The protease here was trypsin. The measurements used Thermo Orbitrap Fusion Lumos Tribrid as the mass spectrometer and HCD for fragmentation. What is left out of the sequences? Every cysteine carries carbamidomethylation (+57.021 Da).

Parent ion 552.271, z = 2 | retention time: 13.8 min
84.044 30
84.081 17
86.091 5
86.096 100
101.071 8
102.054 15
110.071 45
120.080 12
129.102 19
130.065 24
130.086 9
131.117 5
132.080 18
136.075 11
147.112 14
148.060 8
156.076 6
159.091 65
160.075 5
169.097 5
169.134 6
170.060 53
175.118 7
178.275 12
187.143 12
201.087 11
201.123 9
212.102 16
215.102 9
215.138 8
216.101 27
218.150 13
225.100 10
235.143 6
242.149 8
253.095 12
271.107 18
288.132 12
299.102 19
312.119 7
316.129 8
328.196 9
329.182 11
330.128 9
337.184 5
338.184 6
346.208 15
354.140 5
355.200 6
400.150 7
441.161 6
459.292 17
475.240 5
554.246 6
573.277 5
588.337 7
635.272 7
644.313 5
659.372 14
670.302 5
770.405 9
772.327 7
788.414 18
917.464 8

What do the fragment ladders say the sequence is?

Precursor m/z 552.271, charge 2+, neutral mass 1102.527 Da.

y fragments, read from the C-terminus, starting with one water and one proton (19.018):
y1 147.112: +128.094 = K
y2 218.150: +71.038 = A
y3 346.208: +128.058 = Q
y4 459.292: +113.084 = L/I
y5 588.337: +129.045 = E
y6 659.372: +71.035 = A
y7 788.414: +129.042 = E
y8 917.464: +129.050 = E
The whole peptide (MH+) lies 186.07 above the last y ion, matching W

Calculated mass 1102.529 Da; matched peptide WEEAELQAK. Telling L from I takes more than these masses.

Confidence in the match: confident
Peaks accounted for: immonium E-H2O (84.044), immonium K-NH3 (84.081), immonium L/I (86.096), immonium Q (101.071), immonium E (102.054), y1-H2O (129.102), y1-NH3 (130.086), y1 (147.112), immonium W (159.091), y2-NH3 (201.123), y2 (218.150), a2 (288.132), int. EEA-H2O (312.119), b2 (316.129), y3-H2O (328.196), y3-NH3 (329.182), int. EEA (330.128), y3 (346.208), y4 (459.292), y5 (588.337), y6 (659.372), y7-H2O (770.405), y7 (788.414), y8 (917.464)